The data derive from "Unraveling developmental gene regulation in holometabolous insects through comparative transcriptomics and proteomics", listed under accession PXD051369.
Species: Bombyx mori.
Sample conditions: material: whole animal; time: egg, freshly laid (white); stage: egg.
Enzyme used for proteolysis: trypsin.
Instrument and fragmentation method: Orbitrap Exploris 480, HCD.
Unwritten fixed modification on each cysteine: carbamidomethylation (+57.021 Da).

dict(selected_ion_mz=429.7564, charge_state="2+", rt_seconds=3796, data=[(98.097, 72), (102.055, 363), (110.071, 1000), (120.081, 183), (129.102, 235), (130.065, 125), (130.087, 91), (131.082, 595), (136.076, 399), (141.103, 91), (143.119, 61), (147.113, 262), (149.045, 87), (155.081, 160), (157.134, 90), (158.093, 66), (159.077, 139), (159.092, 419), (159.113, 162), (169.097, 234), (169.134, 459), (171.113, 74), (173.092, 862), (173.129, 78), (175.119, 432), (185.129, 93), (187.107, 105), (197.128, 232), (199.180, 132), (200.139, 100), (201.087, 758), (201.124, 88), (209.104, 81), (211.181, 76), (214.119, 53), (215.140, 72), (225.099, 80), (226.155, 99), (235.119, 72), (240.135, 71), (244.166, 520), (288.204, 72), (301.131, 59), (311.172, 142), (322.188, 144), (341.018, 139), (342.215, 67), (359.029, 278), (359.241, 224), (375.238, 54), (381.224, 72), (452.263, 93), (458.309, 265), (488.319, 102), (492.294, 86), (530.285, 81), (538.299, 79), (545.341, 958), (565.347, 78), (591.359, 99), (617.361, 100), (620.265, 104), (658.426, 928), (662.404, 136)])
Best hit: AELSVALR
Estimated probability: 0.99
Mods: none
Calculated mass: 857.4971 Da
Matched intensity: 36%
Protein: Importin subunit alpha (101747136, A0A8R1WMV6)
Protein positions: 26-33
Precursor neutral mass: 857.498 Da
Stretches of unproven order: A1-E2
Fragment ions: 545.341 y5; 658.426 y6; 173.092 a2; 201.087 b2; 175.119 y1; 102.055 immonium E; 458.309 y4; 359.241 y3; 288.204 y2; 342.215 y3-NH3; 158.093 y1-NH3